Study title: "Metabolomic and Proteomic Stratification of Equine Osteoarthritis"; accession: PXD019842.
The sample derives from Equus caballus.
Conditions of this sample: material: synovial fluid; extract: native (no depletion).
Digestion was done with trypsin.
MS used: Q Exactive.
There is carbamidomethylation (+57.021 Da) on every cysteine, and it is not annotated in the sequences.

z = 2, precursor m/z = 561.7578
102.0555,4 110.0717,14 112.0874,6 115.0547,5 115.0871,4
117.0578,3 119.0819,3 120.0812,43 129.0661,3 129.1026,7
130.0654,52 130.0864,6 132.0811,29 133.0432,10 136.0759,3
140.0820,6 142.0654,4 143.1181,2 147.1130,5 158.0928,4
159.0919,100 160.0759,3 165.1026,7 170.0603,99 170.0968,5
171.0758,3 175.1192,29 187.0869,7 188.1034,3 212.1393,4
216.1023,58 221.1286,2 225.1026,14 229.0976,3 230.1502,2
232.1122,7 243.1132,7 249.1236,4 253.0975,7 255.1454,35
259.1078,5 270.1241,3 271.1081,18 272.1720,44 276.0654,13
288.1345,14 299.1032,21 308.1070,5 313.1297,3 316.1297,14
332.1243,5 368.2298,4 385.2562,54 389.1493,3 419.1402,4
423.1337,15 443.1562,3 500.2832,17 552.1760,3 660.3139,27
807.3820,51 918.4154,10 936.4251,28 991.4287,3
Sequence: WEFCDIPR
Confidence: near certain, 99%
Formula: C51H71N13O14S
Theoretical neutral mass: 1121.4964 Da
Precursor error: +4.1 ppm
Explained intensity: 54%
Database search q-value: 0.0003
Taxon: Equus caballus
Observed mass: 1121.501 Da
Order taken from the database: none
Fragment matches:
102.0555,4[imm E] 110.0717,14[?] 112.0874,6[imm R-NH3] 115.0547,5[?] 115.0871,4[?]
117.0578,3[?] 119.0819,3[?] 120.0812,43[imm F] 129.0661,3[?] 129.1026,7[?]
130.0654,52[?] 130.0864,6[?] 132.0811,29[?] 133.0432,10[imm C(cam)] 136.0759,3[?]
140.0820,6[?] 142.0654,4[?] 143.1181,2[?] 147.1130,5[?] 158.0928,4[y(1)-NH3]
159.0919,100[imm W] 160.0759,3[?] 165.1026,7[?] 170.0603,99[?] 170.0968,5[?]
171.0758,3[?] 175.1192,29[y(1)] 187.0869,7[?] 188.1034,3[?] 212.1393,4[?]
216.1023,58[?] 221.1286,2[?] 225.1026,14[?] 229.0976,3[?] 230.1502,2[?]
232.1122,7[?] 243.1132,7[?] 249.1236,4[?] 253.0975,7[?] 255.1454,35[y(2)-NH3]
259.1078,5[?] 270.1241,3[?] 271.1081,18[?] 272.1720,44[y(2)] 276.0654,13[internal CD]
288.1345,14[a(2)] 299.1032,21[?] 308.1070,5[internal FC] 313.1297,3[?] 316.1297,14[b(2)]
332.1243,5[?] 368.2298,4[y(3)-NH3] 385.2562,54[y(3)] 389.1493,3[internal CDI] 419.1402,4[?]
423.1337,15[internal FCD] 443.1562,3[?] 500.2832,17[y(4)] 552.1760,3[internal EFCD] 660.3139,27[y(5)]
807.3820,51[y(6)] 918.4154,10[y(7)-H2O] 936.4251,28[y(7)] 991.4287,3[?]